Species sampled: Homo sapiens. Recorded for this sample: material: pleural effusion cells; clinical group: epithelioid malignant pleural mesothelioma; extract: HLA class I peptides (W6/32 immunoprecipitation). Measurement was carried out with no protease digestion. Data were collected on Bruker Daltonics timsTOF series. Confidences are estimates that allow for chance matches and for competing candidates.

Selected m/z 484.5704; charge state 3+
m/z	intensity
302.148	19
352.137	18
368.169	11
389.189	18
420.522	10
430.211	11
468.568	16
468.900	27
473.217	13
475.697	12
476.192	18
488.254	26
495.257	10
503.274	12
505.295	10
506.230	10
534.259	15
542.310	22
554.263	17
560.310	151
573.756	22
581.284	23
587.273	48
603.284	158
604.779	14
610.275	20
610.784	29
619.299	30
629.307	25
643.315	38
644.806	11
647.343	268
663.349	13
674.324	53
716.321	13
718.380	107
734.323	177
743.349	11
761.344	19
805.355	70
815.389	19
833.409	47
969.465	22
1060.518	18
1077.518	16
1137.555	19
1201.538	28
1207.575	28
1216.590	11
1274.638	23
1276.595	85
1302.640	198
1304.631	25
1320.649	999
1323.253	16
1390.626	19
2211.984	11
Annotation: 560.310 y5, 647.343 y6, 718.380 y7, 833.409 y8, 534.259 y10++, 619.299 b5, 734.323 b6, 805.355 b7, 610.275 b11++, 542.310 y5-H2O, 815.389 y8-H2O, 368.169 b3-NH3, 716.321 b6-H2O, 1201.538 b11-H2O, 488.254 int(PRYA), 506.230 int(RYAD), 603.284 int(PRYAD), 674.324 int(PRYADA), 610.784 b11++ iso1
Matches:
* MPRYADASGRNTL (0.99)
Modifications: none | Theoretical neutral mass: 1450.6987 Da | Error: -6.4 ppm | Matched intensity: 39% | Backbone bonds with an ion: 6 of 12 | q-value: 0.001 | Organism: Homo sapiens | Stretches of unproven order: M1-R3, Y4-A5, G9-N11, T12-L13